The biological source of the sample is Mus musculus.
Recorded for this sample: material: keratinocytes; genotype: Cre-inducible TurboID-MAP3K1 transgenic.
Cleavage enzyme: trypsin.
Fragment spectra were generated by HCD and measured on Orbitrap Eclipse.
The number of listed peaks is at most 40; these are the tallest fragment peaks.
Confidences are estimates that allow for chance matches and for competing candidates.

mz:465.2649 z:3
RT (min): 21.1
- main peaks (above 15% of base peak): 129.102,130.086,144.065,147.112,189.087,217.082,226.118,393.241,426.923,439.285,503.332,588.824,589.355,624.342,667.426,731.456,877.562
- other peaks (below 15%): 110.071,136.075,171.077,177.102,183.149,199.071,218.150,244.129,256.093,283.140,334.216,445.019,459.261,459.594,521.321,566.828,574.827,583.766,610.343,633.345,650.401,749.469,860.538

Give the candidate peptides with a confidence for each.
{"DTGDKPIPRPVAK": 0.99}

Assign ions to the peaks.
y1-H2O 129.102, y8 877.562, y6 667.426, y12^3 426.923, a2 189.087, y11^2 589.355, y1-NH3 130.086, y1 147.112, y8^2 439.285, y9^2 503.332, b12^2 624.342, b11^2 588.824, b2 217.082, y11^3 393.241, precursor-NH3^3 459.594, precursor-H2O^3 459.261, b2-H2O 199.071, internal DK 244.129, y2 218.150, y6-NH3 650.401, y8-NH3 860.538, b3-H2O 256.093, internal PRPVA 521.321, y6^2 334.216